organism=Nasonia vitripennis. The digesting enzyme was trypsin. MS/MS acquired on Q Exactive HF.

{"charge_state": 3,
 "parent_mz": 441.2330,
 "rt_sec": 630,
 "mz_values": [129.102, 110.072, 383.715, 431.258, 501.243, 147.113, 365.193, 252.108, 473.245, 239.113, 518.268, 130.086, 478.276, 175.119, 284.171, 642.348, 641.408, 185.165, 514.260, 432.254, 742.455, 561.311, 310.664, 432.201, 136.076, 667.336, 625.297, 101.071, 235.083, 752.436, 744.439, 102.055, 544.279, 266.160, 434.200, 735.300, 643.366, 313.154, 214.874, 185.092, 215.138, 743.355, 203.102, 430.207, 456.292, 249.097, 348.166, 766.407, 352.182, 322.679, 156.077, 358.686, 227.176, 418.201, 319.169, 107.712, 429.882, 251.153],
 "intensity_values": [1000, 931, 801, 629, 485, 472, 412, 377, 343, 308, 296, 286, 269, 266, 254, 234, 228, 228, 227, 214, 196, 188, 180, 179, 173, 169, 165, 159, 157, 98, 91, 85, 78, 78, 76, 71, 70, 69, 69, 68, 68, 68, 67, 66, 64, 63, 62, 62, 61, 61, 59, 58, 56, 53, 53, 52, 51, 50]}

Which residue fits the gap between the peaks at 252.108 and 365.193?
The match is leucine or isoleucine (L/I): gap 113.085, residue mass 113.084.

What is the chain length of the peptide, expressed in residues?
It has 11 residues.

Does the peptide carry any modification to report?
No, none.

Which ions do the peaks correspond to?
Q immonium 101.071, E immonium 102.055, H immonium 110.072, y1-H2O 129.102, y1-NH3 130.086, y1 147.113, b2-NH3 235.083, b2 252.108, y2-H2O 266.160, y2 284.171, y5-NH3(2+) 313.154, b3-NH3 348.166, b3 365.193, b4 478.276, y4 514.260, b5-H2O 561.311, y5-NH3 625.297

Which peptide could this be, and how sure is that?
NHIITTQTEHK
Estimated confidence: secure, 99%
Other candidates: none close

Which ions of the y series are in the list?
y1, y2 and y4.

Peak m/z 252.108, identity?
Peak at m/z 252.108, assigned b2: the first 2 residues (NH), charge 1+.

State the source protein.
cysteine desulfurase (A0A7M7HIK6), residues 141 to 151.